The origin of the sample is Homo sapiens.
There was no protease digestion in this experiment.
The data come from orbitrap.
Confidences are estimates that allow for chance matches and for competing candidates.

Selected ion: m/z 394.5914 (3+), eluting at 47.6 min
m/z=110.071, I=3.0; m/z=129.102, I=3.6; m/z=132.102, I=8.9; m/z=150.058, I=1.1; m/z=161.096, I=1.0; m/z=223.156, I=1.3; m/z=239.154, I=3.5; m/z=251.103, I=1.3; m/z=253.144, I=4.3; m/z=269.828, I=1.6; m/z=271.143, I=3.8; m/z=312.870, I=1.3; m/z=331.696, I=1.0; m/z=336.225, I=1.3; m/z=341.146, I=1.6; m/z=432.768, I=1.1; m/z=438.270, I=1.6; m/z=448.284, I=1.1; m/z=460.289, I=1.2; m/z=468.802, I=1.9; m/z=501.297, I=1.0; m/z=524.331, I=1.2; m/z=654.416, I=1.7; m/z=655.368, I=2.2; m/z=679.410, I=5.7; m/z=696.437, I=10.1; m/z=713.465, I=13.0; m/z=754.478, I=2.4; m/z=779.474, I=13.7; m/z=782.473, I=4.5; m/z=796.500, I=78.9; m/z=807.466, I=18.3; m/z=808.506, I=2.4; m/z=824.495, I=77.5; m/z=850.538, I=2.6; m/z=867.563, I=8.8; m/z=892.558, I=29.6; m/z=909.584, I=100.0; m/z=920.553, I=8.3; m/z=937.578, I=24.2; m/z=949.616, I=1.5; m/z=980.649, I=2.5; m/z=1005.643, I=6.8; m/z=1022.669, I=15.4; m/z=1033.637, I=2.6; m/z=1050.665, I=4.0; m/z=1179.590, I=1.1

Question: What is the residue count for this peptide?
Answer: 9 residues long.

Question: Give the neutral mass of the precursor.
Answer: 1180.752 Da. Working: subtract the proton mass 1.00728 from the m/z, then multiply by 3.

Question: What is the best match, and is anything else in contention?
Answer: RRRLNQLLL
Estimated confidence: 99%

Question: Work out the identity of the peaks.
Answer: 132.102: y1 | 696.437: b5 | 824.495: b6 | 937.578: b7 | 1050.665: b8 | 679.410: b5-NH3 | 807.466: b6-NH3 | 920.553: b7-NH3 | 460.289: b7-H2O^2 | 1033.637: b8-NH3 | 796.500: a6 | 909.584: a7 | 1022.669: a8

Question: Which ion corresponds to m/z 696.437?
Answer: Assignment for m/z 696.437: b5, i.e. the first 5 residues (RRRLN), charge 1+.

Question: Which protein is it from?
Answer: Anaphase-promoting complex subunit 5 (ANAPC5, Q9UJX4), residues 57 to 65.

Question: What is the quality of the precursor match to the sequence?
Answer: The error is +0.6 ppm relative to the theoretical m/z of 394.5912.

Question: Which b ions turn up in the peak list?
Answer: b5, b6, b7 and b8.